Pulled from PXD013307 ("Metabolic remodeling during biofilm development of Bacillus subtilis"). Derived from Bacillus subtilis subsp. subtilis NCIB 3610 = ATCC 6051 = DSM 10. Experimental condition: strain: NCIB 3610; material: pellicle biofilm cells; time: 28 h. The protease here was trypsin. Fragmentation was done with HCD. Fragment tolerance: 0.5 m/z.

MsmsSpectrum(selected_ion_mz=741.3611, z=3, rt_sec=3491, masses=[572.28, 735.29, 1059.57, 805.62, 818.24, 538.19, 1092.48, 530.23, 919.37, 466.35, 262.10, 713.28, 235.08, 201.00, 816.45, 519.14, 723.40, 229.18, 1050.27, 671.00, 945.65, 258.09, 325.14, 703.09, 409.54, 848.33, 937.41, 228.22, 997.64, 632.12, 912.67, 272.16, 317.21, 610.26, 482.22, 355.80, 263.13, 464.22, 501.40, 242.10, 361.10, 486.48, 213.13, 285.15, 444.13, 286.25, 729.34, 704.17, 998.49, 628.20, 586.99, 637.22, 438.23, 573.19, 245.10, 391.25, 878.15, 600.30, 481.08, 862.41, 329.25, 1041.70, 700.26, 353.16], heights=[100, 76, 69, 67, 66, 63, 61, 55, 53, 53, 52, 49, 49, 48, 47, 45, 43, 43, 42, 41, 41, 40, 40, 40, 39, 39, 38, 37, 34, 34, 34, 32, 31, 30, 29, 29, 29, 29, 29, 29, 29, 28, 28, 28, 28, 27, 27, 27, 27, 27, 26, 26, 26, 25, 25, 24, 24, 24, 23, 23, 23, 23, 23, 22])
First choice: HSM(+15.99)EVAFLAGLMASELGEDAK
Certainty: fairly high
Elemental formula: C95H152N24O33S2
Theoretical neutral mass: 2221.0395 Da
Precursor mass error: +9.9 ppm
Bonds covered: 11 of 20
Protein match: Ribonuclease Y (rny, O31774)
Position in protein: 339-359
Species: Bacillus subtilis
Peak identities: 409.54 b7(2+); 444.13 y4-H2O; 466.35 b8(2+); 519.14 y5; 530.23 b10(2+); 586.99 b11(2+); 600.30 b5; 632.12 y6; 637.22 y13-H2O(2+); 671.00 b6; 703.09 y14(2+); 735.29 parent-H2O(3+); 818.24 b7; 848.33 y8; 919.37 y9; 945.65 b18(2+); 1050.27 y10; 1059.57 b10